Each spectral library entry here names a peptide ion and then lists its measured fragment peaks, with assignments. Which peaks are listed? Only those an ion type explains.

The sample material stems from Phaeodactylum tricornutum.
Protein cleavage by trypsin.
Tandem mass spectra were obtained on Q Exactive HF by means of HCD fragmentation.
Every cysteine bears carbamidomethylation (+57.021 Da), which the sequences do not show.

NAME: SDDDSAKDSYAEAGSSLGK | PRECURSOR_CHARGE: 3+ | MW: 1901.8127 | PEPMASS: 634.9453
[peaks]
102.055, Intensität 252 E immonium
129.102, Intensität 1000 y1-H2O
130.087, Intensität 405 y1-NH3
136.076, Intensität 643 Y immonium
147.113, Intensität 552 y1
175.071, Intensität 209 a2
185.055, Intensität 94 b2-H2O
186.124, Intensität 198 y2-H2O
198.087, Intensität 93 int(AGS-H2O)
203.065, Intensität 233 b2
204.134, Intensität 311 y2
216.098, Intensität 346 int(AGS)
317.216, Intensität 119 y3
548.299, Intensität 225 y6
619.336, Intensität 275 y7
748.379, Intensität 203 y8
819.415, Intensität 97 y9
921.346, Intensität 82 b9
Confidence in the match: very high

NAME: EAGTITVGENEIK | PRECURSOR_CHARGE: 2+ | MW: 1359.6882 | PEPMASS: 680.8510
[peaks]
102.055, Intensität 257 a1
129.102, Intensität 839 y1-H2O
130.086, Intensität 202 y1-NH3
147.113, Intensität 400 y1
173.092, Intensität 523 a2
183.076, Intensität 639 b2-H2O
201.087, Intensität 185 b2
240.134, Intensität 237 int(TVG-H2O)
258.143, Intensität 129 int(TVG)
260.197, Intensität 266 y2
301.114, Intensität 165 int(GEN)
341.146, Intensität 948 b4-H2O
359.159, Intensität 167 b4
430.156, Intensität 338 int(GENE)
503.285, Intensität 334 y4
555.278, Intensität 88 b6-H2O
689.345, Intensität 973 y6
788.413, Intensität 569 y7
889.461, Intensität 1000 y8
1002.542, Intensität 263 y9
1160.604, Intensität 89 y11
Confidence in the match: very high

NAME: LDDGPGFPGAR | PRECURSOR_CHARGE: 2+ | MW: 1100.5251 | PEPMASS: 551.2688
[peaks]
120.081, Intensität 1000 F immonium
158.092, Intensität 83 y1-NH3
175.118, Intensität 758 y1
201.123, Intensität 426 a2
212.103, Intensität 89 int(GPG)
226.118, Intensität 72 int(PGA)
229.118, Intensität 247 b2
383.200, Intensität 183 y4-NH3
400.230, Intensität 703 y4
547.295, Intensität 69 y5
604.314, Intensität 175 y6
701.372, Intensität 442 y7
758.389, Intensität 468 y8
873.413, Intensität 188 y9
Confidence in the match: very high

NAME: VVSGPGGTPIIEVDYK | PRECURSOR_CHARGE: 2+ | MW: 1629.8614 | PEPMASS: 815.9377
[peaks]
127.086, Intensität 145 int(GP-CO)
129.102, Intensität 186 y1-H2O
130.086, Intensität 89 y1-NH3
136.075, Intensität 174 Y immonium
147.112, Intensität 247 y1
155.081, Intensität 193 int(GP)
171.149, Intensität 1000 a2
183.149, Intensität 189 int(PI-CO)
199.144, Intensität 432 b2
211.144, Intensität 202 int(PI)
212.102, Intensität 182 int(GPG)
243.134, Intensität 115 int(IE)
244.129, Intensität 85 int(VSG)
269.125, Intensität 92 int(GPGG)
310.176, Intensität 585 y2
313.150, Intensität 277 int(PGGT)
324.227, Intensität 125 int(PII)
425.199, Intensität 239 y3
453.268, Intensität 280 int(PIIE)
523.283, Intensität 69 int(PGGTPI)
524.271, Intensität 251 y4
552.338, Intensität 120 int(PIIEV)
554.300, Intensität 88 b7
635.836, Intensität 111 y12-H2O++
653.310, Intensität 306 y5
667.365, Intensität 269 int(PIIEVD)
766.396, Intensität 293 y6
879.473, Intensität 75 y7
976.532, Intensität 869 y8
1077.572, Intensität 91 y9
1134.597, Intensität 107 y10
1191.639, Intensität 122 y11
1288.673, Intensität 96 y12
1432.722, Intensität 113 y14
Confidence in the match: very high